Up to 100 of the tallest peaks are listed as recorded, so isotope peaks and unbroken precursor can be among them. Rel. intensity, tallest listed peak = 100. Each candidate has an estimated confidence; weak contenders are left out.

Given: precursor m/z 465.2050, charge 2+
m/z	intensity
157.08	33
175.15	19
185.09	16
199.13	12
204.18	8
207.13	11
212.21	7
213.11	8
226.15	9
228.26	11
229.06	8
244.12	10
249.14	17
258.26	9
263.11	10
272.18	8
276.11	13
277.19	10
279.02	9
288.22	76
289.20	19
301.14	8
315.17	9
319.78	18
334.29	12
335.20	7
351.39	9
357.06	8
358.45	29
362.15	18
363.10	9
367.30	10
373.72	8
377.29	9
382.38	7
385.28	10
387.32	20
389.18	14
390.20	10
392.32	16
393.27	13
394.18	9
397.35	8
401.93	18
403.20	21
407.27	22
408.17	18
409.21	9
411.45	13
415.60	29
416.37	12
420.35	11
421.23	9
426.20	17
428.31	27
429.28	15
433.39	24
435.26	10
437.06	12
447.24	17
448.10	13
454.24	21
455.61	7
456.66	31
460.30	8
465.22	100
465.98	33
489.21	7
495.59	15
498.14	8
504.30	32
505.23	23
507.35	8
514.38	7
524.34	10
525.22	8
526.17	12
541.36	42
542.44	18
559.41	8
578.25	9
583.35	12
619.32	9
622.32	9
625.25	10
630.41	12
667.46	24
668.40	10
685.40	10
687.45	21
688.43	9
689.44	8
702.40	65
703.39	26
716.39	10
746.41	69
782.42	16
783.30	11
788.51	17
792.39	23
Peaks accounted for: 175.15 y_1 +R, 288.22 y_2 +I, 403.20 y_3 +D, 504.30 y_4 +T, 667.46 y_5 +Y, 782.42 y_6 +D, 263.11 b_2 +M(ox)D, 426.20 b_3 +Y, 157.08 y_1-H2O, 385.28 y_3-H2O, 668.40 y_5 iso1
Top candidate: M(ox)DYTDIR
Est. probability: 90%
PTMs: oxidation on M1 | Calculated monoisotopic mass: 928.3960 Da | Mass error: -0.6 ppm | Matched intensity: 16% | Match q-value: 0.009 | Neutral mass: 928.395 Da | Order taken from the database: none

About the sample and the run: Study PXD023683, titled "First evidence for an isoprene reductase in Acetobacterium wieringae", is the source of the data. Digested with trypsin. Recorded with HCD fragmentation (instrument: Orbitrap Fusion Lumos). Fragments were measured at unit resolution, so match them within 0.5 m/z.